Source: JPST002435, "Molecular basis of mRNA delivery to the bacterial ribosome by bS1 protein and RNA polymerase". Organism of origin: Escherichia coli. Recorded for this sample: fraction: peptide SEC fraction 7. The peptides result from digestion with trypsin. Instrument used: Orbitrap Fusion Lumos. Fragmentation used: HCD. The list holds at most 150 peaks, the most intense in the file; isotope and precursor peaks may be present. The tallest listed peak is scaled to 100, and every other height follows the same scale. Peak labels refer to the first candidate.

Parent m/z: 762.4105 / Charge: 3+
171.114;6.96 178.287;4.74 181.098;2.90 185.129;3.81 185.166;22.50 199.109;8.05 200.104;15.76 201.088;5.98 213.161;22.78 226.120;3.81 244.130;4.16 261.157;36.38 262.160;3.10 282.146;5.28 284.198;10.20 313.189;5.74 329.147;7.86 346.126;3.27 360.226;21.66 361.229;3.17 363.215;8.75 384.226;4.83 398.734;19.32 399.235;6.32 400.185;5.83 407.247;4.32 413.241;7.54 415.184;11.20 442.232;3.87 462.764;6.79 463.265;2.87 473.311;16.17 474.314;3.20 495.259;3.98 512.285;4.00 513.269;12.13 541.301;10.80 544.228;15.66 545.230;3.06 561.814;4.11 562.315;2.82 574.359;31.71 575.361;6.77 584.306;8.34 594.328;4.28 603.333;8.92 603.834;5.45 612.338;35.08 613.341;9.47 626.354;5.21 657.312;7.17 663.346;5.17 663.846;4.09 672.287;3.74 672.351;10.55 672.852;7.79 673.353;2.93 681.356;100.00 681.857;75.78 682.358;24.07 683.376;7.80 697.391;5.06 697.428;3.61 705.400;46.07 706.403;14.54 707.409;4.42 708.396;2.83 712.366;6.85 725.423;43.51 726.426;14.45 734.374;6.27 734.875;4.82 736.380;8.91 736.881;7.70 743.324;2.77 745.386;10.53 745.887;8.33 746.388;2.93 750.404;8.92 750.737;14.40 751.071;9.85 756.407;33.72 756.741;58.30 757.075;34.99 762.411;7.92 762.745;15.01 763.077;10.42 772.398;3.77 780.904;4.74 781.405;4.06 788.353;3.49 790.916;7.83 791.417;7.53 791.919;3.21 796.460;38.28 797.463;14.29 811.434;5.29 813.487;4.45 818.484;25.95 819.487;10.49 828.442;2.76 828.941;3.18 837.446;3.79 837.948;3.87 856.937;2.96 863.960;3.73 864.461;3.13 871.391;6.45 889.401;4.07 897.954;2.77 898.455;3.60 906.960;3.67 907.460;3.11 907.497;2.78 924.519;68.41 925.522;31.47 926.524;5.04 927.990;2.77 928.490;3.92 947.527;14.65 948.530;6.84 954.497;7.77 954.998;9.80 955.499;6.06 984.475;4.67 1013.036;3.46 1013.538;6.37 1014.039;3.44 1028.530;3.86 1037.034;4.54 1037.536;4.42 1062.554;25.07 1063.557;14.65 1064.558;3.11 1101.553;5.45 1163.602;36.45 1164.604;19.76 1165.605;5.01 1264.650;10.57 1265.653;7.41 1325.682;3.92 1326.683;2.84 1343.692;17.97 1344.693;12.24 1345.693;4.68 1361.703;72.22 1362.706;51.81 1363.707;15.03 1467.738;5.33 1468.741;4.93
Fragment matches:
y2: 261.157
y3: 360.226
y4: 473.311
y5: 574.359
y6: 705.400
y7: 818.484
y8: 947.527
y9: 1062.554
y10: 1163.602
y11: 1264.650
y12: 1361.703
y12++: 681.356
y13++: 745.386
y14++: 780.904
y15++: 837.446
y19++: 1037.034
b2: 213.161
b3: 284.198
b4: 413.241
b5: 541.301
b6: 612.338
b7: 725.423
b8: 796.460
b9: 924.519
b14: 1467.738
y2-NH3: 244.130
y12-H2O: 1343.692
y12-H2O++: 672.351
y13-H2O++: 736.380
y14-NH3++: 772.398
y15-H2O++: 828.442
y16-H2O++: 863.960
y17-H2O++: 927.990
y19-NH3++: 1028.530
b6-H2O: 594.328
b7-NH3: 708.396
b9-NH3: 907.497
a2: 185.166
a7: 697.428
prec-H2O+++: 756.407
prec-NH3+++: 756.741
prec+++: 762.411
internal PT-CO: 171.114
internal PT-H2O: 181.098
internal LA: 185.129
internal PT: 199.109
internal QA: 200.104
internal AE: 201.088
internal QP: 226.120
internal QAL: 313.189
internal AEQ: 329.147
internal TDE: 346.126
internal QALA: 384.226
internal AEQA: 400.185
internal PTTD: 415.184
internal LAEQ: 442.232
internal PTTDE: 544.228
internal PTTDEL: 657.312
y2 M+1: 262.160
y3 M+1: 361.229
y4 M+1: 474.314
internal PTTDE M+1: 545.230
y5 M+1: 575.361
b6 M+1: 613.341
y12-H2O++ M+1: 672.852
y12-H2O++ M+2: 673.353
y12++ M+1: 681.857
y12++ M+2: 682.358
y6 M+1: 706.403
y6 M+2: 707.409
b7 M+1: 726.426
y13-H2O++ M+1: 736.881
y13++ M+1: 745.887
y13++ M+2: 746.388
prec-NH3+++ M+1: 757.075
prec+++ M+1: 762.745
prec+++ M+2: 763.077
y14++ M+1: 781.405
b8 M+1: 797.463
y7 M+1: 819.487
y15-H2O++ M+1: 828.941
y15++ M+1: 837.948
y16-H2O++ M+1: 864.461
b9 M+1: 925.522
b9 M+2: 926.524
y17-H2O++ M+1: 928.490
y8 M+1: 948.530
y19++ M+1: 1037.536
y9 M+1: 1063.557
y9 M+2: 1064.558
y10 M+1: 1164.604
y10 M+2: 1165.605
y11 M+1: 1265.653
y12-H2O M+1: 1344.693
y12-H2O M+2: 1345.693
y12 M+1: 1362.706
y12 M+2: 1363.707
b14 M+1: 1468.741
Interpretation: VLAEQALAQPTTDELMTLVNK, firm
PTMs: none
Formula: C99H169N25O34S
Calculated mass: 2284.1984 Da
Matched intensity: 83%
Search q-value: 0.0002
Taxon: Escherichia coli
Neutral mass: 2284.210 Da
Order taken from the database: V1-L2, N20-K21